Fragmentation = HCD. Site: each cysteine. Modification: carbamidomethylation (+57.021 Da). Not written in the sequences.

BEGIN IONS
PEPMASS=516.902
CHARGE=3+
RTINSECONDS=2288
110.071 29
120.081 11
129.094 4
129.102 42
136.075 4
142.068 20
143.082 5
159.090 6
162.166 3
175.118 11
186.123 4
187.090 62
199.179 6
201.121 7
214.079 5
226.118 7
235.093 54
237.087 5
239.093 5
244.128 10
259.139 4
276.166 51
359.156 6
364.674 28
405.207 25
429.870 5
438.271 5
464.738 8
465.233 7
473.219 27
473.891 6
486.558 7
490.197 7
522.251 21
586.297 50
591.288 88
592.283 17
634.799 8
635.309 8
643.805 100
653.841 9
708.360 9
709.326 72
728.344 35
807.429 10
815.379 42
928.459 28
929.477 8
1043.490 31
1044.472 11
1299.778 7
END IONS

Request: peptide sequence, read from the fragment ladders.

From precursor m/z 516.902 and charge 3+, the neutral mass comes to 1547.684 Da.

y series, C-terminal residue first, counted from water plus a proton (19.018):
y1 175.118: +156.100 = R
y2 276.166: +101.048 = T
y3 405.207: +129.041 = E
y4 591.288: +186.081 = W
y5 728.344: +137.056 = H
y6 815.379: +87.035 = S
y7 928.459: +113.080 = L/I
y8 1043.490: +115.031 = D
The last y ion falls 505.20 short of MH+, which corresponds to an open gap

That gives [505.20 Da]DLSHWETR; these steps do not settle the rest. L = Leu or Ile.

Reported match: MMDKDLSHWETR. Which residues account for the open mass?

505.20 = MMDK (calculated 505.203)
Peptide mass: 1547.686 Da (calculated).

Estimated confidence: 99%
What each peak is:
y10(2+) 643.805
y4 591.288
y11(2+) 709.326
a2 235.093
y2 276.166
y9(2+) 586.297
y6 815.379
y5 728.344
y8 1043.490
immonium H 110.071
y5(2+) 364.674
y7 928.459
y11(3+) 473.219
y3 405.207
y8(2+) 522.251
y1 175.118
internal DK 244.128
y10-H2O(2+) 634.799
y7(2+) 464.738
internal MDKD 490.197
internal LS 201.121
immonium W 159.090
b6-NH3(2+) 359.156
y2-NH3 259.139